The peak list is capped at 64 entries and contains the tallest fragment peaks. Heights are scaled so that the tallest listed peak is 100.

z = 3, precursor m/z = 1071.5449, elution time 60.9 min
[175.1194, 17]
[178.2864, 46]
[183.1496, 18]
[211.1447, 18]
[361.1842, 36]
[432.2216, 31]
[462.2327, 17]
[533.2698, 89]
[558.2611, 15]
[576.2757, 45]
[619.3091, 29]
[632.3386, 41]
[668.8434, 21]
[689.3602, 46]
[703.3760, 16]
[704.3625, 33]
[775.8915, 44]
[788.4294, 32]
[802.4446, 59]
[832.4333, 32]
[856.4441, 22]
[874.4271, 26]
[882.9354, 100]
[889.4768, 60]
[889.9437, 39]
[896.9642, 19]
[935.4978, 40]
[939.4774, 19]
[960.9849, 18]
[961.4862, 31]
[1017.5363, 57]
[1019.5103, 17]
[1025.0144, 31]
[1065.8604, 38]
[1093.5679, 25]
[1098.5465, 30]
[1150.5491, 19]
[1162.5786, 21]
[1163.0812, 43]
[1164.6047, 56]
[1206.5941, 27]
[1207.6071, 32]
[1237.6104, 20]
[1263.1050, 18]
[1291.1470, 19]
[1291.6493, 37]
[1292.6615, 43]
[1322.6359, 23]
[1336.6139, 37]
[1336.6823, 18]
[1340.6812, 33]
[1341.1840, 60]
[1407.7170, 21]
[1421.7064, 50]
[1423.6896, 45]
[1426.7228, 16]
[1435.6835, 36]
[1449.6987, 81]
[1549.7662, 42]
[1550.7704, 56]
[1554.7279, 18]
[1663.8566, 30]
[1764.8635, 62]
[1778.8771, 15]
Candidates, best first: {"KHEIISEAEAEVAE(+14.02)IQEQFQSGLVTAGER": "high, 90%"}
Modifications: methylation on E14
Elemental formula: C138H222N38O50
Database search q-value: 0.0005
Measured neutral mass: 3211.613 Da
Assignments:
m/z 175.12: y1
m/z 361.18: y3
m/z 432.22: y4
m/z 533.27: y5
m/z 632.34: y6
m/z 802.44: y8
m/z 889.48: y9
m/z 1017.54: y10
m/z 1164.60: y11
m/z 1292.66: y12
m/z 1421.71: y13
m/z 1549.77: y14
m/z 1237.61: b11
m/z 619.31: b11 2+
m/z 1336.68: b12
m/z 668.84: b12 2+
m/z 1407.72: b13
m/z 704.36: b13 2+
m/z 1550.77: b14
m/z 775.89: b14 2+
m/z 1663.86: b15
m/z 832.43: b15 2+
m/z 960.98: b17 2+
m/z 1025.01: b18 2+
m/z 1098.55: b19 2+
m/z 1162.58: b20 2+
m/z 1291.15: b23 2+
m/z 1340.68: b24 2+
m/z 1426.72: b26 2+
m/z 1019.51: b9-H2O
m/z 1065.86: prec-NH3 3+
m/z 961.49: b17 2+ iso1
m/z 1163.08: b20 2+ iso1
m/z 1291.65: b23 2+ iso1
m/z 1341.18: b24 2+ iso1

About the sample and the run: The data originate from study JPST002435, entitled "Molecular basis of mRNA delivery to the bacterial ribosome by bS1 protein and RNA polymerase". The sample derives from Escherichia coli. Experimental condition: fraction: peptide SEC fraction 6. Proteolytic enzyme: trypsin. Acquisition: HCD on Orbitrap Fusion Lumos.